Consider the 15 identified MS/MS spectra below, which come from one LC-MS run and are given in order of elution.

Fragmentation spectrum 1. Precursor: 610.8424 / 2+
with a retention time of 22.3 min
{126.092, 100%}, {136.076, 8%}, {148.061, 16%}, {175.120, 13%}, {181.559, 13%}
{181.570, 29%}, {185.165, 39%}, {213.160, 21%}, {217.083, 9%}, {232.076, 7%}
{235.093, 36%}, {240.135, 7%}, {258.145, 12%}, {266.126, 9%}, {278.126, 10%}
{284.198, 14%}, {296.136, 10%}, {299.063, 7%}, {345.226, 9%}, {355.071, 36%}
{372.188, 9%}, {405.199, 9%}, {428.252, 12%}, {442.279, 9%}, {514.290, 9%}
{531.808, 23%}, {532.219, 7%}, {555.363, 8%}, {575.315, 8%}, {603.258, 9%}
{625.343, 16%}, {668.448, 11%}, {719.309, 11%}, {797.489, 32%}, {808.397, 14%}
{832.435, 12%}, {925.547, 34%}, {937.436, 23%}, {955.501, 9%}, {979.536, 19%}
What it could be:
1) ASHQELIK(+42.01)PR - 0.99
Cleavages seen: 7 of 9; Neutral mass: 1219.670 Da
Peaks accounted for: 175.12 -> y1 +R, 442.28 -> y3 +K(+42.01)P, 555.36 -> y4 +I, 668.45 -> y5 +L, 797.49 -> y6 +E, 925.55 -> y7 +Q, 531.81 -> y8++ +H, 296.14 -> b3 +ASH, 278.13 -> b3-H2O, 126.09 -> imm K(ac)-NH3

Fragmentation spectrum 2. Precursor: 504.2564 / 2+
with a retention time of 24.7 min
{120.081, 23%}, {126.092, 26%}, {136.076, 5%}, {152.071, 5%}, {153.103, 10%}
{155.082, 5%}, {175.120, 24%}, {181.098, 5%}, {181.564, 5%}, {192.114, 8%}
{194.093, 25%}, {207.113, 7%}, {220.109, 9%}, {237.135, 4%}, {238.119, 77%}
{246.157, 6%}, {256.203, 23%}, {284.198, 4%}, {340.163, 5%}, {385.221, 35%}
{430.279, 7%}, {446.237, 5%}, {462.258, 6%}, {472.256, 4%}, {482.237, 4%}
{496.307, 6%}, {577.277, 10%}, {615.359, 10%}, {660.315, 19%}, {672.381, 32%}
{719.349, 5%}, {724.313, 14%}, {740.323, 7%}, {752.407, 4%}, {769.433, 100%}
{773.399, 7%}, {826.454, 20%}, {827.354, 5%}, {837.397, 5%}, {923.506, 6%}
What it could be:
1) K(+42.01)LM(+15.99)MAEAR - 0.90
2) K(+42.01)LMM(+15.99)AEAR - 0.05
The fragments leave the site open.
Cleavages seen: 6 of 7; Neutral mass: 1006.498 Da
Peaks accounted for for the first candidate: 175.12 -> y1 +R, 246.16 -> y2 +A, 446.24 -> y4 +AE, 577.28 -> y5 +M, 724.31 -> y6 +M(+15.99), 837.40 -> y7 +L, 284.20 -> b2 +K(+42.01)L, 660.32 -> y6-CH4SO, 773.40 -> y7-CH4SO, 256.20 -> a2, 472.26 -> precursor-CH4SO++, 126.09 -> imm K(ac)-NH3

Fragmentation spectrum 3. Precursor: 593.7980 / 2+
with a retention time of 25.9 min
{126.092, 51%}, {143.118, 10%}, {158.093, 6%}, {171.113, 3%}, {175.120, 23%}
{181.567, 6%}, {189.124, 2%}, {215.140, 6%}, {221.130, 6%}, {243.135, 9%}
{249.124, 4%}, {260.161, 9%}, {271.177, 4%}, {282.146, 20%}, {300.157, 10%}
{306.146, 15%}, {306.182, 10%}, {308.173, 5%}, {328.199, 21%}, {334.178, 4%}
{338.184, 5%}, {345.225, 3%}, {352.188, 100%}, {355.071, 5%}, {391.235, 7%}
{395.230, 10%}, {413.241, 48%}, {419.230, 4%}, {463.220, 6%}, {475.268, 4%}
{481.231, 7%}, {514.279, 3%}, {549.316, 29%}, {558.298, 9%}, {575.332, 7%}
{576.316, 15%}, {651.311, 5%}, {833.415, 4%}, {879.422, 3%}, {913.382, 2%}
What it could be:
1) K(+42.01)HLDPTDYR - 0.90
Cleavages seen: 4 of 8; Neutral mass: 1185.581 Da
Peaks accounted for: 175.12 -> y1 +R, 338.18 -> y2 +Y, 651.31 -> y5 +PTD, 879.42 -> y7 +LD, 308.17 -> b2 +K(+42.01)H, 158.09 -> y1-NH3, 143.12 -> a1, 126.09 -> imm K(ac)-NH3

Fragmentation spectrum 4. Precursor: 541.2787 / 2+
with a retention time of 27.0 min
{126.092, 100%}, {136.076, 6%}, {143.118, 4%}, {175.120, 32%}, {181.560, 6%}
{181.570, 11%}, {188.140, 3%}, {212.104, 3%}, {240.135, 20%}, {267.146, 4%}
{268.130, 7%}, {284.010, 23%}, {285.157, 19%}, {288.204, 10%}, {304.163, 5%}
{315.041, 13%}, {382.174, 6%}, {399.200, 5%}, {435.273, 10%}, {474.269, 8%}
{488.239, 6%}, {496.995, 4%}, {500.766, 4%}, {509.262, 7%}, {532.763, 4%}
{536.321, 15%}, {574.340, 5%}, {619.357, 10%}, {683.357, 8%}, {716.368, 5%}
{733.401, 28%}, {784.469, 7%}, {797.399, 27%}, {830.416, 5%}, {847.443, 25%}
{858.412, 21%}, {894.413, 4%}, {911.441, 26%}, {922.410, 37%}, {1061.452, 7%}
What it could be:
1) K(+42.01)NNM(+15.99)TFIR - 0.95
Cleavages seen: 7 of 7; Neutral mass: 1080.543 Da
Peaks accounted for: 175.12 -> y1 +R, 288.20 -> y2 +I, 435.27 -> y3 +F, 536.32 -> y4 +T, 683.36 -> y5 +M(+15.99), 797.40 -> y6 +N, 911.44 -> y7 +N, 285.16 -> b2 +K(+42.01)N, 399.20 -> b3 +N, 619.36 -> y5-CH4SO, 733.40 -> y6-CH4SO, 847.44 -> y7-CH4SO, 894.41 -> y7-NH3, 267.15 -> b2-H2O, 268.13 -> b2-NH3, 382.17 -> b3-NH3, 143.12 -> a1, 532.76 -> precursor-NH3++, 126.09 -> imm K(ac)-NH3

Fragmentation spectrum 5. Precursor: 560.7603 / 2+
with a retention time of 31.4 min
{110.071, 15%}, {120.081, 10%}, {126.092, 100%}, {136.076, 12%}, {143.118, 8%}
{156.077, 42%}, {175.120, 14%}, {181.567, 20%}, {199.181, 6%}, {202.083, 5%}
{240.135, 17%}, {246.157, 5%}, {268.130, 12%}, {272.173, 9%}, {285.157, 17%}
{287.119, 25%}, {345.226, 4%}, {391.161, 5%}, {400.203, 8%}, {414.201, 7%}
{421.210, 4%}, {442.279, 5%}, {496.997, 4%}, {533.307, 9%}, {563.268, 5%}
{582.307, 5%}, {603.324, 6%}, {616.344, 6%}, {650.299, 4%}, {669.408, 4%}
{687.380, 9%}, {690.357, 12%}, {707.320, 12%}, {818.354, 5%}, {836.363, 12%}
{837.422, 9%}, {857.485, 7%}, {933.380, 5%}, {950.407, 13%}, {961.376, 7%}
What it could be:
1) K(+42.01)NEGSYLMH - 0.98
Cleavages seen: 8 of 8; Neutral mass: 1119.506 Da
Peaks accounted for: 156.08 -> y1 +H, 287.12 -> y2 +M, 400.20 -> y3 +L, 563.27 -> y4 +Y, 650.30 -> y5 +S, 707.32 -> y6 +G, 836.36 -> y7 +E, 950.41 -> y8 +N, 285.16 -> b2 +K(+42.01)N, 414.20 -> b3 +E, 818.35 -> y7-H2O, 933.38 -> y8-NH3, 268.13 -> b2-NH3, 143.12 -> a1, 421.21 -> GSYL internal, 110.07 -> imm H, 126.09 -> imm K(ac)-NH3, 136.08 -> imm Y

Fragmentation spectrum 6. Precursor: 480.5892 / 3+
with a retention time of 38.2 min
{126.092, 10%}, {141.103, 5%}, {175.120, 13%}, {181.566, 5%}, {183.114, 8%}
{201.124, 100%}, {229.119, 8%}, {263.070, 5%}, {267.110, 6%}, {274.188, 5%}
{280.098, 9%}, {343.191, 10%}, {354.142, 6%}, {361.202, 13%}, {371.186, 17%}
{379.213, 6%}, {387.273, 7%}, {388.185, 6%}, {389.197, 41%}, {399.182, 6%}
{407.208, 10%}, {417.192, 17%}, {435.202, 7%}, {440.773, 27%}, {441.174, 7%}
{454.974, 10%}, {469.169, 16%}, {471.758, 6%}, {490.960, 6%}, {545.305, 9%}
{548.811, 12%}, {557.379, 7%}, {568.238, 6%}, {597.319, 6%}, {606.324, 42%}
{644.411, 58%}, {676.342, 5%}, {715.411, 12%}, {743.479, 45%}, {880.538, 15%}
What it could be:
1) DLDSEHVSK(+42.01)IVR - 0.99
Cleavages seen: 9 of 11; Neutral mass: 1438.746 Da
Peaks accounted for: 175.12 -> y1 +R, 274.19 -> y2 +V, 387.27 -> y3 +I, 557.38 -> y4 +K(+42.01), 644.41 -> y5 +S, 743.48 -> y6 +V, 880.54 -> y7 +H, 440.77 -> y7++, 548.81 -> y9++ +SE, 606.32 -> y10++ +D, 229.12 -> b2 +DL, 597.32 -> y10-H2O++, 201.12 -> a2, 267.11 -> EH internal, 354.14 -> SEH internal, 469.17 -> DSEH internal, 126.09 -> imm K(ac)-NH3

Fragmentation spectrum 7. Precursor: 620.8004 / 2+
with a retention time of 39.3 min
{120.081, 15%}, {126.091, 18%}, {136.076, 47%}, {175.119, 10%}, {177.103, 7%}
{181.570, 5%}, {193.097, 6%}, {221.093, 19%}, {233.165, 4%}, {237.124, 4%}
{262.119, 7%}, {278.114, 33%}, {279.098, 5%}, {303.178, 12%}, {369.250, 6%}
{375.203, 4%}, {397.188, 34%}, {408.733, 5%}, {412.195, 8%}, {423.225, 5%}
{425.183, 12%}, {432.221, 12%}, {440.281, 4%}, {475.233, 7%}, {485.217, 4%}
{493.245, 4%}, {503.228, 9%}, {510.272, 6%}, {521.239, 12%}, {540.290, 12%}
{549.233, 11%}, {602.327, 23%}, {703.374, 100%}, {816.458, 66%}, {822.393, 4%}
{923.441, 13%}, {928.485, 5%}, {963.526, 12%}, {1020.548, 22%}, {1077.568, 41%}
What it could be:
1) K(+42.01)M(+15.99)TC(+57.02)WTLSR - 0.90
Cleavages seen: 3 of 8; Neutral mass: 1239.586 Da
Peaks accounted for: 175.12 -> y1 +R, 822.39 -> y6, 923.44 -> y7 +T, 126.09 -> imm K(ac)-NH3

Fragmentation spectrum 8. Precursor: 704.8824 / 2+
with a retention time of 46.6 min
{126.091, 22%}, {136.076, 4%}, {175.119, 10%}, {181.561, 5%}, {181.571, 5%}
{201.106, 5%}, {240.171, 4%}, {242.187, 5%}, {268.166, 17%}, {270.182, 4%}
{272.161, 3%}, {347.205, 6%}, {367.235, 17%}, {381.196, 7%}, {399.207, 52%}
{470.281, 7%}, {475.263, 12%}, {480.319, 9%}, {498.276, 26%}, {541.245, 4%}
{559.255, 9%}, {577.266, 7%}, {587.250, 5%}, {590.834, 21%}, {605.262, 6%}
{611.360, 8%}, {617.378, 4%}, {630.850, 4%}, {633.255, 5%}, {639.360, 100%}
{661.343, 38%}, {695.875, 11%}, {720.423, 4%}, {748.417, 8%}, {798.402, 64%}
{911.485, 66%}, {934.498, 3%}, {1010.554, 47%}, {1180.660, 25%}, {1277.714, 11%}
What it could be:
1) MPK(+42.01)VIHWQATR - 0.99
Cleavages seen: 9 of 10; Neutral mass: 1407.750 Da
Peaks accounted for: 175.12 -> y1 +R, 347.21 -> y3 +AT, 475.26 -> y4 +Q, 661.34 -> y5 +W, 798.40 -> y6 +H, 911.49 -> y7 +I, 1010.55 -> y8 +V, 1180.66 -> y9 +K(+42.01), 590.83 -> y9++, 1277.71 -> y10 +P, 639.36 -> y10++, 399.21 -> b3 +MPK(+42.01), 498.28 -> b4 +V, 611.36 -> b5 +I, 748.42 -> b6 +H, 934.50 -> b7 +W, 630.85 -> y10-NH3++, 381.20 -> b3-H2O, 201.11 -> a2, 470.28 -> a4, 720.42 -> a6, 695.88 -> precursor-H2O++, 240.17 -> PK(+42.01)-CO internal, 242.19 -> K(+42.01)V-CO internal, 268.17 -> PK(+42.01) internal, 270.18 -> K(+42.01)V internal, 367.24 -> PK(+42.01)V internal, 480.32 -> PK(+42.01)VI internal, 617.38 -> PK(+42.01)VIH internal, 126.09 -> imm K(ac)-NH3

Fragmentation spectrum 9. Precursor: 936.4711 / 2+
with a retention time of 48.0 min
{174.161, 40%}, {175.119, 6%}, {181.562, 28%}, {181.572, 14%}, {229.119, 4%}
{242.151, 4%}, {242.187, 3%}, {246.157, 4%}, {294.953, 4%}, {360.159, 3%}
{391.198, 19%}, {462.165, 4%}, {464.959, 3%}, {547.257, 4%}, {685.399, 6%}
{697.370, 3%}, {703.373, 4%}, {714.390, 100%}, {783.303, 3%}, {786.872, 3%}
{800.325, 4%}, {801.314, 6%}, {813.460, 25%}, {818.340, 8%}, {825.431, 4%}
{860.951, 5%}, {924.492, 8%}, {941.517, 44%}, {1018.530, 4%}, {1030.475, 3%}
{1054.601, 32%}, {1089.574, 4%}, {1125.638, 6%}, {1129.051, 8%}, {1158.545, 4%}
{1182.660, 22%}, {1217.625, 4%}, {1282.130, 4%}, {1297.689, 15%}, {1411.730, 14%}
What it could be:
1) LDMTNDGAIQVPNSK(+42.01)AR - 0.99
Cleavages seen: 12 of 16; Neutral mass: 1870.928 Da
Peaks accounted for: 175.12 -> y1 +R, 246.16 -> y2 +A, 714.39 -> y6, 813.46 -> y7 +V, 941.52 -> y8 +Q, 1054.60 -> y9 +I, 1125.64 -> y10 +A, 1182.66 -> y11 +G, 1297.69 -> y12 +D, 1411.73 -> y13 +N, 229.12 -> b2 +LD, 360.16 -> b3 +M, 818.34 -> b8, 1158.55 -> b11 +IQV, 697.37 -> y6-NH3, 924.49 -> y8-NH3, 800.33 -> b8-H2O, 801.31 -> b8-NH3, 242.15 -> IQ internal, 462.17 -> DMTN internal

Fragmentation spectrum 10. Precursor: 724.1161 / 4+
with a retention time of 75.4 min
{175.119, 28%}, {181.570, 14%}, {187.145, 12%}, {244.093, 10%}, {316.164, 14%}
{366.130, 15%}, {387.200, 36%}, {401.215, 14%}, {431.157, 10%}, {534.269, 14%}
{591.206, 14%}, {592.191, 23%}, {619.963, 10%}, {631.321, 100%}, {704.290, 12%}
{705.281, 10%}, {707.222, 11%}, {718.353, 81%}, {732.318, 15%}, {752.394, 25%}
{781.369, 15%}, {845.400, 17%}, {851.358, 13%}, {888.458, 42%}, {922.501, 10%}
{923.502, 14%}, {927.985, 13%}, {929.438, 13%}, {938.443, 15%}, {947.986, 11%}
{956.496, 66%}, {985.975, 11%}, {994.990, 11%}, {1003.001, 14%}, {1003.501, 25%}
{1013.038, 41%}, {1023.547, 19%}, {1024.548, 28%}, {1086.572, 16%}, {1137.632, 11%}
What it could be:
1) QDSYDLFLGGFRPHTASIK(+42.01)SPFPDR - 0.90
Cleavages seen: 11 of 24; Neutral mass: 2892.435 Da
Peaks accounted for: 175.12 -> y1 +R, 387.20 -> y3 +PD, 534.27 -> y4 +F, 631.32 -> y5 +P, 316.16 -> y5++, 718.35 -> y6 +S, 888.46 -> y7 +K(+42.01), 927.99 -> y16++, 956.50 -> y17++ +G, 1013.04 -> y18++ +L, 1086.57 -> y19++ +F, 244.09 -> b2 +QD, 1003.50 -> b18++, 947.99 -> y17-NH3++, 591.21 -> b5-H2O, 592.19 -> b5-NH3, 704.29 -> b6-H2O, 705.28 -> b6-NH3, 851.36 -> b7-H2O, 938.44 -> b17-NH3++, 366.13 -> DSY internal

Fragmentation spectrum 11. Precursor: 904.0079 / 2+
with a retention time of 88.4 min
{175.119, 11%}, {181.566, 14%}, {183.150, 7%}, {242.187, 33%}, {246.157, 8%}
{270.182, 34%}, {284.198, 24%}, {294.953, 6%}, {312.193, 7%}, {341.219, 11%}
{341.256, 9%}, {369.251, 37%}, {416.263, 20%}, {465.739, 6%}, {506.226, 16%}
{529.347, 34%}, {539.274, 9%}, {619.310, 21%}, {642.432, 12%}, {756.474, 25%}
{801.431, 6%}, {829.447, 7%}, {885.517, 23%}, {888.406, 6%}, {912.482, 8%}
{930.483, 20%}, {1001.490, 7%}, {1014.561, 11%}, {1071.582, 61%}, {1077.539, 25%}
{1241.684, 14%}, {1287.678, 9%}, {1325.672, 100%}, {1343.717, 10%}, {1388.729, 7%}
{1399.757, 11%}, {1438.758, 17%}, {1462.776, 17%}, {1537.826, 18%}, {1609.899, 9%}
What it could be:
1) K(+42.01)VVIPNLLC(+57.02)YYNLR - 0.90
Cleavages seen: 6 of 13; Neutral mass: 1806.001 Da
Peaks accounted for: 175.12 -> y1 +R, 888.41 -> y6, 1001.49 -> y7 +L, 1325.67 -> y10 +PNL, 1438.76 -> y11 +I, 1537.83 -> y12 +V, 270.18 -> b2 +K(+42.01)V, 369.25 -> b3 +V, 1388.73 -> b11-NH3, 242.19 -> a2, 341.26 -> a3, 341.22 -> NLL internal

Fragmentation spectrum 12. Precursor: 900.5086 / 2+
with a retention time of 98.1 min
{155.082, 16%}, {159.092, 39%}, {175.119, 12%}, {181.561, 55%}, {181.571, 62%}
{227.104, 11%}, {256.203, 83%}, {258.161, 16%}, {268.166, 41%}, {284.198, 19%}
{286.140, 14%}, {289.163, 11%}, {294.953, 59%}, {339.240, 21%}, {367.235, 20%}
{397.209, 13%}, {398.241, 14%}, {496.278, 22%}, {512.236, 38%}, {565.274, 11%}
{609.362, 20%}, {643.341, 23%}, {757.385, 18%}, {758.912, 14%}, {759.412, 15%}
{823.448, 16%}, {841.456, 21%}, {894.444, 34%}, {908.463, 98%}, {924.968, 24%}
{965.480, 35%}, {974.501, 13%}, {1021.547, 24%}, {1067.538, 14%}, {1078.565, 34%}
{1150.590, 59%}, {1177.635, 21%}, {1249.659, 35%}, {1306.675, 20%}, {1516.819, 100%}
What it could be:
1) K(+42.01)IPGLVELPFVFENR - 0.99
Cleavages seen: 8 of 14; Neutral mass: 1799.003 Da
Peaks accounted for: 175.12 -> y1 +R, 289.16 -> y2 +N, 565.27 -> y4 +FE, 908.46 -> y7 +PFV, 1021.55 -> y8 +L, 1150.59 -> y9 +E, 1249.66 -> y10 +V, 1516.82 -> y13 +PGL, 758.91 -> y13++, 284.20 -> b2 +K(+42.01)I, 256.20 -> a2, 268.17 -> IPG internal, 367.24 -> PGLV internal, 496.28 -> PGLVE internal, 609.36 -> PGLVEL internal, 759.41 -> y13++ M+1

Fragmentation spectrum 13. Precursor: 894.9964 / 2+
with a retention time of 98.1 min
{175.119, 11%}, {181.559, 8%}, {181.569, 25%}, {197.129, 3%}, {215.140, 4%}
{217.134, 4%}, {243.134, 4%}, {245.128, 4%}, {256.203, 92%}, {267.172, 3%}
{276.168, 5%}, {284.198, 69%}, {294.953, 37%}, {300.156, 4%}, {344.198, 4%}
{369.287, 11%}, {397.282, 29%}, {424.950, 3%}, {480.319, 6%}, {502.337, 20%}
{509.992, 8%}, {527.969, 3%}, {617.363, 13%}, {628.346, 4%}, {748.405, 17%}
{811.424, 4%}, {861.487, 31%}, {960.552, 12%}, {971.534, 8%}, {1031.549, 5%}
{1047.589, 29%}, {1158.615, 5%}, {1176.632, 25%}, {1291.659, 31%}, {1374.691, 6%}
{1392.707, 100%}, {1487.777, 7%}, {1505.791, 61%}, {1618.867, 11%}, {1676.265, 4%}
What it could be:
1) K(+42.01)LITDESVLMDLLTR - 0.99
Cleavages seen: 13 of 14; Neutral mass: 1787.978 Da
Peaks accounted for: 175.12 -> y1 +R, 276.17 -> y2 +T, 502.34 -> y4 +LL, 617.36 -> y5 +D, 748.41 -> y6 +M, 861.49 -> y7 +L, 960.55 -> y8 +V, 1047.59 -> y9 +S, 1176.63 -> y10 +E, 1291.66 -> y11 +D, 1392.71 -> y12 +T, 1505.79 -> y13 +I, 1618.87 -> y14 +L, 284.20 -> b2 +K(+42.01)L, 397.28 -> b3 +I, 1158.62 -> y10-H2O, 1374.69 -> y12-H2O, 1487.78 -> y13-H2O, 267.17 -> b2-NH3, 480.32 -> b4-H2O, 811.42 -> b7-H2O, 256.20 -> a2, 369.29 -> a3, 197.13 -> IT-H2O internal, 215.14 -> IT internal, 344.20 -> VLM internal

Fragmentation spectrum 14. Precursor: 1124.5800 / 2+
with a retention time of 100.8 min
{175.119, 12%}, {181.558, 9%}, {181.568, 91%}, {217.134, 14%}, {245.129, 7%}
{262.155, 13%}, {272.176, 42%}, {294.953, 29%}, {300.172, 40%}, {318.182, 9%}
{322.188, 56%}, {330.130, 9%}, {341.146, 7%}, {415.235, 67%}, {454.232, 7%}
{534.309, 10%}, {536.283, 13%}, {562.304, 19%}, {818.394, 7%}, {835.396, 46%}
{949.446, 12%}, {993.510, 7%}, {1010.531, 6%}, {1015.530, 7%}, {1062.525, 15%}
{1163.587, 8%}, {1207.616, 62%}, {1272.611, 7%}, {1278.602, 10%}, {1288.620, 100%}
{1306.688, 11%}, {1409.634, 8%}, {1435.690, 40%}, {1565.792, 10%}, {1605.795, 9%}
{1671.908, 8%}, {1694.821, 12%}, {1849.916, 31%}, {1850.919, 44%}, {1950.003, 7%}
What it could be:
1) WLVPFK(+42.01)FPENIPSDVDFR - 0.99
Cleavages seen: 10 of 17; Neutral mass: 2247.145 Da
Peaks accounted for: 175.12 -> y1 +R, 322.19 -> y2 +F, 536.28 -> y4 +VD, 835.40 -> y7 +PSD, 1062.53 -> y9 +NI, 1288.62 -> y11 +PE, 1435.69 -> y12 +F, 1605.80 -> y13 +K(+42.01), 1849.92 -> y15 +PF, 300.17 -> b2 +WL, 272.18 -> a2, 217.13 -> PF-CO internal, 245.13 -> PF internal, 318.18 -> FK(+42.01) internal, 341.15 -> PEN internal, 415.24 -> PFK(+42.01) internal, 454.23 -> PENI internal, 562.30 -> PFK(+42.01)F internal, 1850.92 -> y15 M+1
Another precursor seems to contribute: EAELLEQMVPSVLAC(+57.02)LEYR [z=2] - 330.13 -> b3, 1207.62 -> y10, 1306.69 -> y11, 1565.79 -> y13, 1694.82 -> y14

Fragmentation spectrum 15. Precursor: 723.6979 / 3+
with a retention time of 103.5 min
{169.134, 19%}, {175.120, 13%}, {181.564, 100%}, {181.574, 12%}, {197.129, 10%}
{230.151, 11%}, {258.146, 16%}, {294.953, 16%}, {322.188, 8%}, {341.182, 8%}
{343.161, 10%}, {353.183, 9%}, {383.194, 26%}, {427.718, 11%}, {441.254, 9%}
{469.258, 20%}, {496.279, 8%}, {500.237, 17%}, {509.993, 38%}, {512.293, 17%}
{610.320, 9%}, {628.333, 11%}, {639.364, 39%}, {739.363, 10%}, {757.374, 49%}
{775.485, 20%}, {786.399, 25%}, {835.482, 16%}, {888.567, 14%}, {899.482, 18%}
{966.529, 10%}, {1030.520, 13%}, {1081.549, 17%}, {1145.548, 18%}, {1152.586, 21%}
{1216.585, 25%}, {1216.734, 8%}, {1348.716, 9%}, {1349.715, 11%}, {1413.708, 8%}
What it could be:
1) K(+42.01)SPSSVEPVADMLM(+15.99)GLFFR - 0.85
2) (+42.01)-KSPSSVEPVADMLM(+15.99)GLFFR - 0.10
The fragments leave the site open.
Cleavages seen: 13 of 18; Neutral mass: 2168.072 Da
Peaks accounted for for the first candidate: 175.12 -> y1 +R, 322.19 -> y2 +F, 469.26 -> y3 +F, 639.36 -> y5 +GL, 786.40 -> y6 +M(+15.99), 899.48 -> y7 +L, 1030.52 -> y8 +M, 1145.55 -> y9 +D, 1216.59 -> y10 +A, 258.15 -> b2 +K(+42.01)S, 628.33 -> b6, 757.37 -> b7 +E, 427.72 -> b8++ +P, 835.48 -> y7-CH4SO, 966.53 -> y8-CH4SO, 1081.55 -> y9-CH4SO, 1152.59 -> y10-CH4SO, 1348.72 -> y12-CH4SO, 610.32 -> b6-H2O, 739.36 -> b7-H2O, 230.15 -> a2, 169.13 -> PV-CO internal, 197.13 -> PV internal, 383.19 -> PVAD internal, 500.24 -> PSSVE internal, 1349.72 -> y12-CH4SO M+1

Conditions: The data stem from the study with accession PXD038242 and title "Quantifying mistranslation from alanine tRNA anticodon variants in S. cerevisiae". Organism(s): Saccharomyces cerevisiae. Conditions of this sample: material: cells; medium: medium lacking leucine and uracil. For digestion, trypsin was used. The spectra come from Orbitrap Eclipse, and fragmentation was by HCD.